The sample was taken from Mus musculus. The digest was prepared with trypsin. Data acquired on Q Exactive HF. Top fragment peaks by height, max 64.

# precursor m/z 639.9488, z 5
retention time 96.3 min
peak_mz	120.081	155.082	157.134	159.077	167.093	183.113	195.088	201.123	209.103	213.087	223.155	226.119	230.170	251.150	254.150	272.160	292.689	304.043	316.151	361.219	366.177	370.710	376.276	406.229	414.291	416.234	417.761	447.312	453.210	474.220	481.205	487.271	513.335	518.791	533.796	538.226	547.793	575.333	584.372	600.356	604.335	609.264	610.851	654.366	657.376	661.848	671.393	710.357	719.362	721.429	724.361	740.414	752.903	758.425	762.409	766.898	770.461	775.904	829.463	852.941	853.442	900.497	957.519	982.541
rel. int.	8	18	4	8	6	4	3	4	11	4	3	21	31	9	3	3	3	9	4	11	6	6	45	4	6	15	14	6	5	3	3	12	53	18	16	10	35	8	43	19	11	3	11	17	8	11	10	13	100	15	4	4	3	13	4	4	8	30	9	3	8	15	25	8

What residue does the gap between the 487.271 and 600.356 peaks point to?
The gap comes to 113.085. The residue that fits is leucine or isoleucine (L/I), residue mass 113.084.

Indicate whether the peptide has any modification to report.
Yes; a TMT 6/10/11-plex tag on the N-terminus and a TMT 6/10/11-plex tag on K28.

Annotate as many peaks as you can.
| m/z | ion |
|---|---|
| 155.082 | PG internal |
| 159.077 | AS internal |
| 167.093 | GH-CO internal |
| 183.113 | LS-H2O internal |
| 195.088 | GH internal |
| 201.123 | LS internal |
| 209.103 | HA internal |
| 223.155 | HL-CO internal |
| 226.119 | PGA internal |
| 230.170 | whole tag |
| 251.150 | HL internal |
| 254.150 | LAS-H2O internal |
| 272.160 | LAS internal |
| 292.689 | y3^2 |
| 316.151 | LSD internal |
| 361.219 | y4^2 |
| 366.177 | HLD internal |
| 376.276 | y1 |
| 416.234 | b2 |
| 417.761 | y5^2 |
| 453.210 | SDLH internal |
| 481.205 | HLDD internal |
| 487.271 | b3 |
| 513.335 | y2 |
| 518.791 | y7^2 |
| 547.793 | b10^2 |
| 575.333 | y8^2 |
| 584.372 | y3 |
| 600.356 | b4 |
| 604.335 | b11^2 |
| 610.851 | y9^2 |
| 654.366 | y10^2 |
| 661.848 | b12^2 |
| 671.393 | b5 |
| 710.357 | b13-H2O^2 |
| 719.362 | b13^2 |
| 721.429 | y4 |
| 740.414 | b6-H2O |
| 758.425 | b6 |
| 766.898 | b14-H2O^2 |
| 775.904 | b14^2 |
| 829.463 | b7 |
| 852.941 | b16^2 |
| 900.497 | b8 |
| 957.519 | b9 |

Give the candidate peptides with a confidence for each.
[+229.1629]-ADALASAAGHLDDLPGALSALSDLHAHK[+229.1629]
Chance of being right: 99%